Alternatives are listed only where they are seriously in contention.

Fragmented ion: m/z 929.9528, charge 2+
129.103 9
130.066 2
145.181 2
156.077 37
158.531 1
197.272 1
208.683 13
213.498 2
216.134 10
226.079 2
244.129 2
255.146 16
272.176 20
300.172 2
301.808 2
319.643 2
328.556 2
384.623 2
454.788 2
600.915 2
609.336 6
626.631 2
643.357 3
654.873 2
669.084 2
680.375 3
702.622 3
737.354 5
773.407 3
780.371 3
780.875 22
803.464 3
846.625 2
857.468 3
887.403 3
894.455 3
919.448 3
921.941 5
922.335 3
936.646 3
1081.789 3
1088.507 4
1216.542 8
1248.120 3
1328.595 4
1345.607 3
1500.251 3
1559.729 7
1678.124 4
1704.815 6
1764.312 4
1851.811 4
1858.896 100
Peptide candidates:
- WISKQEYDEAGPSIVH (prob. 90%)
Chemical formula: C84H123N21O27; Matched intensity: 56%
Fragment assignments: [(156.08, "y1"), (255.15, "y2"), (272.18, "a2"), (300.17, "b2"), (609.34, "y6"), (643.36, "b5"), (680.38, "y7"), (780.37, "y14(2+)"), (1216.54, "y11"), (1559.73, "y14"), (1858.90, "parent")]

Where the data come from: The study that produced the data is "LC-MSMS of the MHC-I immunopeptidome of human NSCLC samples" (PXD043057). Sample: Homo sapiens. Recorded for this sample: material: lung tumor tissue; clinical group: non-small cell lung carcinoma; extract: MHC class I immunoprecipitation (W6/32), eluted peptides. The peptides went into the measurement without being digested by a protease. Run on orbitrap.